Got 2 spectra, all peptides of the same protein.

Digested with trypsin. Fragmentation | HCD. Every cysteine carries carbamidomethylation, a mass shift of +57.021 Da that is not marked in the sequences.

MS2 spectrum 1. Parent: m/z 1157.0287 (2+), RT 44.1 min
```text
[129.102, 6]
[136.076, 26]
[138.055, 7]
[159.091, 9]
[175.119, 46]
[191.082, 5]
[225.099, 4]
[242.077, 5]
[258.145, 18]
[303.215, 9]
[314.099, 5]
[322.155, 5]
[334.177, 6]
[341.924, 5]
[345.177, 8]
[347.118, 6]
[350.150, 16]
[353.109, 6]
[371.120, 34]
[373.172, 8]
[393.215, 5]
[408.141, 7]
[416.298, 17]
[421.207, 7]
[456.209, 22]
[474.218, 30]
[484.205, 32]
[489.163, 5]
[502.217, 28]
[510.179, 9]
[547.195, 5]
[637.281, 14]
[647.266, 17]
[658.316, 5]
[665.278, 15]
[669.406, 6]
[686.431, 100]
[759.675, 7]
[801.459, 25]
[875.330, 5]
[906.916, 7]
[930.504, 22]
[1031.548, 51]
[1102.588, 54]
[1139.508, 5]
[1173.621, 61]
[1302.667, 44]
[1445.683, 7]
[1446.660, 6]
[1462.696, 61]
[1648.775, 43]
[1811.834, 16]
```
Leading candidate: EDSGLYWCEAATEDGNVLKR 0.99
Fragment matches:
imm(Y): 136.076
imm(W): 159.091
y1: 175.119
internal-SGL: 258.145
y2: 303.215
b3-H2O: 314.099
internal-YW-CO: 322.155
internal-GLY: 334.177
internal-WC: 347.118
internal-YW: 350.150
b4-H2O: 371.120
internal-DSGL: 373.172
y3: 416.298
internal-SGLY: 421.207
a5: 474.218
b5-H2O: 484.205
b5: 502.217
internal-YWC: 510.179
internal-WCEA: 547.195
a6: 637.281
b6-H2O: 647.266
b6: 665.278
y6-NH3: 669.406
y6: 686.431
y7: 801.459
y8: 930.504
y9: 1031.548
y10: 1102.588
y11: 1173.621
y12: 1302.667
y13: 1462.696
y14: 1648.775
y15: 1811.834

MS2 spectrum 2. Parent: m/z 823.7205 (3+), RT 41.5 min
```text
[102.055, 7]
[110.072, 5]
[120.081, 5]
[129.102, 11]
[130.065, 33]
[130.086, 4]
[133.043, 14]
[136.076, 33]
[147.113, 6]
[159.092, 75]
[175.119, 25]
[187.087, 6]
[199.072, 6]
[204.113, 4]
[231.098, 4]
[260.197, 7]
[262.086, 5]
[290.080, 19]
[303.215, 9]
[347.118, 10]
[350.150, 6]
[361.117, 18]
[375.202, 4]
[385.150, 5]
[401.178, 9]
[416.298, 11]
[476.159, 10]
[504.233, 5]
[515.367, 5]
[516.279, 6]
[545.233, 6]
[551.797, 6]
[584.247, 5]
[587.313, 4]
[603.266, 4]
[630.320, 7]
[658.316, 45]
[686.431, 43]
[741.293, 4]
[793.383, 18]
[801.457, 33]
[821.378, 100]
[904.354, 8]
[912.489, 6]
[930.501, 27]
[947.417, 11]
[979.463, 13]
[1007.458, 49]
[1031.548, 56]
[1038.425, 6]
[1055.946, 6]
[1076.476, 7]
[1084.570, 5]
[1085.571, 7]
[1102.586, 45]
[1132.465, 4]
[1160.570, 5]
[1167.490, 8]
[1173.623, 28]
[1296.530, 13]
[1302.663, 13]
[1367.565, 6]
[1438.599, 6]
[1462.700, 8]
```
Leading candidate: REDSGLYWCEAATEDGNVLKR 0.99
Fragment matches:
imm(E): 102.055
imm(C(cam)): 133.043
imm(Y): 136.076
imm(W): 159.092
y1: 175.119
internal-TE: 231.098
internal-CE-CO: 262.086
internal-CE: 290.080
y2: 303.215
internal-WC: 347.118
internal-YW: 350.150
internal-CEA: 361.117
b3: 401.178
y3: 416.298
internal-WCE: 476.159
b8(2+): 504.233
y4: 515.367
y9(2+): 516.279
b5: 545.233
y10(2+): 551.797
b9(2+): 584.247
y11(2+): 587.313
a6: 630.320
b6: 658.316
y6: 686.431
a7: 793.383
y7: 801.457
b7: 821.378
y8-H2O: 912.489
y8: 930.501
a8: 979.463
b8: 1007.458
y9: 1031.548
y10-H2O: 1084.570
y10-H2O+i: 1085.571
y10: 1102.586
b9: 1167.490
y11: 1173.623
b10: 1296.530
y12: 1302.663
b11: 1367.565
b12: 1438.599
y13: 1462.700

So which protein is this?
High affinity immunoglobulin gamma Fc receptor I (FCGR1A, P12314, Homo sapiens).

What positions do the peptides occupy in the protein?
REDSGLYWCEAATEDGNVLKR (252-272), EDSGLYWCEAATEDGNVLKR (253-272).

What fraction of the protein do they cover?
Coverage = 21/374 residues = 6%.